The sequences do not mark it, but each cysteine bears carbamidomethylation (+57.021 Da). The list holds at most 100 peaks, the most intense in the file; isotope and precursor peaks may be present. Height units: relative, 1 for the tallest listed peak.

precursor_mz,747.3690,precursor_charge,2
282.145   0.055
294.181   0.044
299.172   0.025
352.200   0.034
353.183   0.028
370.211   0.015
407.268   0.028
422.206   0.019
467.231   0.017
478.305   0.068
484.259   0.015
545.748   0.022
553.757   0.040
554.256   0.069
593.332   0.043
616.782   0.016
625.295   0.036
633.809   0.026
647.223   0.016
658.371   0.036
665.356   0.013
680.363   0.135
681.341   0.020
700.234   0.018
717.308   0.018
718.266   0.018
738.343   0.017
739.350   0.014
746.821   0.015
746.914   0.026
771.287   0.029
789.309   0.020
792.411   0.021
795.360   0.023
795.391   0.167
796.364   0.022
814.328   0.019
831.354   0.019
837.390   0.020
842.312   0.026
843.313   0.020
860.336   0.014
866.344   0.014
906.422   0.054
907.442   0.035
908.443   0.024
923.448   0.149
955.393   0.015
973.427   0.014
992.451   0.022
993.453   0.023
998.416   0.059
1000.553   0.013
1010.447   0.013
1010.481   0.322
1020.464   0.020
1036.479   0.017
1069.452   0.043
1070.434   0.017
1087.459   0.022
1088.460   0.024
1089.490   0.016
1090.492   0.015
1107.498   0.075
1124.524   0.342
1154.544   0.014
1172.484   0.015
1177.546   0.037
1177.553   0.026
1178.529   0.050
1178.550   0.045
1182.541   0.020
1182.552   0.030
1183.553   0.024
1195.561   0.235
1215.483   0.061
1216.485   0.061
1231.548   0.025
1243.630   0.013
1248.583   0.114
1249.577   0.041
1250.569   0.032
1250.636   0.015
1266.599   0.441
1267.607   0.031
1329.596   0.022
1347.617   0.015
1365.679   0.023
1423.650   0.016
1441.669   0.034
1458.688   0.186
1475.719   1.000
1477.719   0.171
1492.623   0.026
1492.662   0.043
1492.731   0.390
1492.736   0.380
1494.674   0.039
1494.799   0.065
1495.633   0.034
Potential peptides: {"QVAANSQDSDALFK": "secure, 99%"}
Modifications: none | Calculated monoisotopic mass: 1492.7158 Da | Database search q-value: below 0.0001 | Organism: Chryseobacterium nematophagum | Observed mass: 1492.723 Da | Order taken from the database: none
Peak labels:
* 1266.599 = y12
* 1124.524 = y10
* 1010.481 = y9
* 1195.561 = y11
* 795.391 = y7
* 923.448 = y8
* 680.363 = y6
* 1248.583 = y12-H2O
* 1107.498 = y10-NH3
* 554.256 = b6-NH3
* 478.305 = y4
* 998.416 = b10-H2O
* 282.145 = b3-NH3
* 906.422 = y8-NH3
* 1178.529 = y11-NH3
* 1178.550 = y11-H2O M+1
* 294.181 = y2
* 593.332 = y5
* 1069.452 = b11-H2O
* 1249.577 = y12-H2O M+1
* 553.757 = y10-H2O^2
* 1177.546 = y11-H2O
* 625.295 = y12-NH3^2
* 352.200 = b4-H2O
* 1267.607 = y12 M+1
* 407.268 = y3
* 353.183 = b4-NH3
* 633.809 = y12^2
* 299.172 = b3
* 1088.460 = b11 M+1
* 1183.553 = b12-H2O M+1
* 993.453 = y9-NH3
* 1365.679 = y13
* 1087.459 = b11
* 1182.541 = b12-H2O
* 681.341 = b7-H2O
* 467.231 = b5-NH3
* 1070.434 = b11-NH3
* 370.211 = b4
* 1347.617 = b13

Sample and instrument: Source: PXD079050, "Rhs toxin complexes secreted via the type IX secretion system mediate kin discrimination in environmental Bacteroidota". organism=Chryseobacterium nematophagum. Sample details: material: culture supernatant (secreted proteins); time: overnight culture; extract: TCA precipitation. Enzyme: trypsin. Analysis was carried out on timsTOF HT.